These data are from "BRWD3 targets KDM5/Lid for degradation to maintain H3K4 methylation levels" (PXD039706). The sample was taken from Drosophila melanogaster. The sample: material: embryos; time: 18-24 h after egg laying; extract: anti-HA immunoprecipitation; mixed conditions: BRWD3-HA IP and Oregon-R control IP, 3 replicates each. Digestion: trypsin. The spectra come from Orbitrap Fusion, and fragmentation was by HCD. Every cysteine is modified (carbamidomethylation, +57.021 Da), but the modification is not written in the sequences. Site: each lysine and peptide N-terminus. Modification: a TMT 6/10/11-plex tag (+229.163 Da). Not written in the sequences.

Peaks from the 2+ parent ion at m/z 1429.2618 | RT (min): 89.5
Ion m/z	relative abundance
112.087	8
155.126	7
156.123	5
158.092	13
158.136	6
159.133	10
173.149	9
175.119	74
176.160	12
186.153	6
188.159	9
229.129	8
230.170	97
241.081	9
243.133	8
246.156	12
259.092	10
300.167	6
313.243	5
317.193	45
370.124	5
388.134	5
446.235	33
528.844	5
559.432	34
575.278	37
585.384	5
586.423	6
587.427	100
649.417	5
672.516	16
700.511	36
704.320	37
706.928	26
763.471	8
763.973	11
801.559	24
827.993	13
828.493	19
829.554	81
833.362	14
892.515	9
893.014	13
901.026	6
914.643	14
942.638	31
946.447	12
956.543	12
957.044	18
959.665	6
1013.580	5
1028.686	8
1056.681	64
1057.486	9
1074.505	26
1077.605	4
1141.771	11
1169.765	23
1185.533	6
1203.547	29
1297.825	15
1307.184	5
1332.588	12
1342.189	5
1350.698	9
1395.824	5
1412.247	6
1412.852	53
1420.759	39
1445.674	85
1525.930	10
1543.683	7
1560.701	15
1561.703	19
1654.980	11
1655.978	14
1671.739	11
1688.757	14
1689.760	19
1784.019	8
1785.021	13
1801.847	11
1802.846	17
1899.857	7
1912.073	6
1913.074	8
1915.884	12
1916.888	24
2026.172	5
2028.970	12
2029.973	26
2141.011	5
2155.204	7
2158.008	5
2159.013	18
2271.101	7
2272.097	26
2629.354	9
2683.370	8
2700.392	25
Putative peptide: KLELNIQDLEEQLEEEEAAR (99%)
Modified residues: only the fixed ones
Formula: C117[13C]8H207N29[15N]2O44
Calculated mass: 2856.5122 Da
Share of listed intensity explained: 84%
Bond coverage: 19 of 19
Observed mass: 2856.509 Da
Identified fragments: 175.119 [y1 +R], 246.156 [y2 +A], 317.193 [y3 +A], 446.235 [y4 +E], 575.278 [y5 +E], 704.320 [y6 +E], 833.362 [y7 +E], 946.447 [y8 +L], 1074.505 [y9 +Q], 1203.547 [y10 +E], 1332.588 [y11 +E], 1445.674 [y12 +L], 1560.701 [y13 +D], 1688.757 [y14 +Q], 1801.847 [y15 +I], 1915.884 [y16 +N], 2028.970 [y17 +L], 2158.008 [y18 +E], 2271.101 [y19 +L], 587.427 [b1 +K], 700.511 [b2 +L], 829.554 [b3 +E], 942.638 [b4 +L], 1056.681 [b5 +N], 1169.765 [b6 +I], 1297.825 [b7 +Q], 1412.852 [b8 +D], 1525.930 [b9 +L], 1654.980 [b10 +E], 827.993 [b10^2], 1784.019 [b11 +E], 892.515 [b11^2], 1912.073 [b12 +Q], 956.543 [b12^2], 1077.605 [b14^2 +LE], 158.092 [y1-NH3], 229.129 [y2-NH3], 300.167 [y3-NH3], 1057.486 [y9-NH3], 1185.533 [y10-H2O], 1543.683 [y13-NH3], 1671.739 [y14-NH3], 1395.824 [b8-NH3], 559.432 [a1], 672.516 [a2], 801.559 [a3], 914.643 [a4], 1028.686 [a5], 1141.771 [a6], 1420.759 [precursor-NH3^2], 241.081 [int(EE-H2O)], 243.133 [int(LE)], 259.092 [int(EE)], 370.124 [int(EEE-H2O)], 388.134 [int(EEE)], 112.087 [R-NH3 immonium], 230.170 [intact tag], 828.493 [b10^2 isotope], 893.014 [b11^2 isotope], 957.044 [b12^2 isotope], 1561.703 [y13 isotope], 1655.978 [b10 isotope], 1689.760 [y14 isotope], 1785.021 [b11 isotope], 1802.846 [y15 isotope], 1913.074 [b12 isotope], 1916.888 [y16 isotope], 2029.973 [y17 isotope]